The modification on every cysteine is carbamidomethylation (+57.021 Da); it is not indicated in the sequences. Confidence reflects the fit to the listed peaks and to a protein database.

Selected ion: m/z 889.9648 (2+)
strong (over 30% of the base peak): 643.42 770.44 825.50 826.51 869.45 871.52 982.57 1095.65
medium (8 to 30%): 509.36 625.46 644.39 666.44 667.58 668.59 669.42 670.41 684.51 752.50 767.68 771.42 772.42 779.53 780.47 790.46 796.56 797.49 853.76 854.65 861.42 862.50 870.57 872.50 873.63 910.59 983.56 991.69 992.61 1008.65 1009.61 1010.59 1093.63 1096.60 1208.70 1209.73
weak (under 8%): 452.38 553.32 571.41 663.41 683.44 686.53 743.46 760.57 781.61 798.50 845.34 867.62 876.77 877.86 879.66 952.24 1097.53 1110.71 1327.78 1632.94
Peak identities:
| m/z | ion |
|---|---|
| 452.38 | y4 |
| 509.36 | y5 |
| 770.44 | y7 |
| 869.45 | y8 |
| 982.57 | y9 |
| 1095.65 | y10 |
| 1208.70 | y11 |
| 571.41 | b5 |
| 684.51 | b6 |
| 797.49 | b7 |
| 910.59 | b8 |
| 1009.61 | b9 |
| 1110.71 | b10 |
| 1327.78 | b12 |
| 1632.94 | b15 |
| 553.32 | b5-H2O |
| 666.44 | b6-H2O |
| 779.53 | b7-H2O |
| 780.47 | b7-NH3 |
| 991.69 | b9-H2O |
| 992.61 | b9-NH3 |
| 1093.63 | b10-NH3 |
| 669.42 | y6 or y12^2 |
| 771.42 | y7 isotope |
| 781.61 | b7-NH3 isotope |
| 798.50 | b7 isotope |
| 870.57 | y8 isotope |
| 983.56 | y9 isotope |
| 1010.59 | b9 isotope |
| 1096.60 | y10 isotope |
| 1209.73 | y11 isotope |
Call: VLS[Formyl]NEIILVTCGSAFK, probability 0.45; else [Formyl]-VLSNEIILVTCGSAFK, probability 0.30
The fragments leave the site open.
Observed mass: 1777.915 Da

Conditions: Protease for the digest: trypsin. The instrument used was LTQ Orbitrap Velos. Fragment tolerance: 0.5 m/z.